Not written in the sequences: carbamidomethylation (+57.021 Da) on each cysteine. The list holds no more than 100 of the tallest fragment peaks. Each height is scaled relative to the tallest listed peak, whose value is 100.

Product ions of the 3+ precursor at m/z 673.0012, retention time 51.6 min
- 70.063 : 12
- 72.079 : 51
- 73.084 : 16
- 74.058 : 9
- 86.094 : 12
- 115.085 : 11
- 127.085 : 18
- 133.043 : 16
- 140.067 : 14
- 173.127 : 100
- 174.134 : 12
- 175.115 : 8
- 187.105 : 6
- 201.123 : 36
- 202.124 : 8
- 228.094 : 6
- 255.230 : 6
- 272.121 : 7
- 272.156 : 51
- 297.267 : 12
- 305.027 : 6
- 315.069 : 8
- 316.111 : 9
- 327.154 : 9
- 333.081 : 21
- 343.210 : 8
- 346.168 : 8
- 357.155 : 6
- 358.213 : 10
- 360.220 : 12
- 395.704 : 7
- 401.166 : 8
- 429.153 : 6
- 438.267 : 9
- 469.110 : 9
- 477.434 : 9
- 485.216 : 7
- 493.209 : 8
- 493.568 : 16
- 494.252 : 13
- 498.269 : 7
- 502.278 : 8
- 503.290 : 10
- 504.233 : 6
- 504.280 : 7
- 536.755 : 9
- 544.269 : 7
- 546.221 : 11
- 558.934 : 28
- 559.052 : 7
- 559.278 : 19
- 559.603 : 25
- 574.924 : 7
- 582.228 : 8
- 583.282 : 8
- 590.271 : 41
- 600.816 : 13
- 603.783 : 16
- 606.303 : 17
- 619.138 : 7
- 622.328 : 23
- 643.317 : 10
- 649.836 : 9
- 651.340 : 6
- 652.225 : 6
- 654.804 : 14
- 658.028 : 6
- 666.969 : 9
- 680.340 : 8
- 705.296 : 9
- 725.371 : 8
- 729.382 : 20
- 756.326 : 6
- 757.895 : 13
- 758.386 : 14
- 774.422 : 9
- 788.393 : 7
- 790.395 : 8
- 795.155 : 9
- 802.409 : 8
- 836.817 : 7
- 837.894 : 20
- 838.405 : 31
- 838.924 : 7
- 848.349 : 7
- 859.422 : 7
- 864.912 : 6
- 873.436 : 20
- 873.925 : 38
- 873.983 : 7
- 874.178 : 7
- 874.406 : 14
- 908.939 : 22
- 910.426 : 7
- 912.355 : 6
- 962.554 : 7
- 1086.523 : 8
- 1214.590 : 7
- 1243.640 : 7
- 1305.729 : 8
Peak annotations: 70.063 [imm. P], 72.079 [imm. V], 86.094 [imm. L/I], 133.043 [imm. C(cam)], 173.127 [a2], 201.123 [b2], 202.124 [b2+i], 272.156 [b3], 485.216 [b5-H2O], 590.271 [y5], 622.328 [y11(2+)], 705.296 [y6], 729.382 [y13(2+)], 756.326 [b8-H2O], 757.895 [y14(2+)], 837.894 [y15(2+)], 864.912 [y16-NH3(2+)], 873.436 [y16(2+)], 908.939 [y17(2+)], 1243.640 [y11]
Candidate: SLAACGDVPVTIKDPGCTR
Confidence: good
Molecular formula: C83H141N25O29S2
Mass error: +2.4 ppm
Intensity explained: 37%
Bond coverage: 8 of 18
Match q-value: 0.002
Precursor neutral mass: 2015.982 Da
Specificity: one end was not made by the enzyme

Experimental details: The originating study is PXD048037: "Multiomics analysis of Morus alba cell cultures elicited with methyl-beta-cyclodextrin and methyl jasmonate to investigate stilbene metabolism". The sample was sourced from Morus alba. Sample details: material: suspension culture cells; extract: total protein, phenol extraction, tryptic digest. Protein cleavage by trypsin. MS instrument: 6550 iFunnel Q-TOF LC/MS | fragmentation: CID.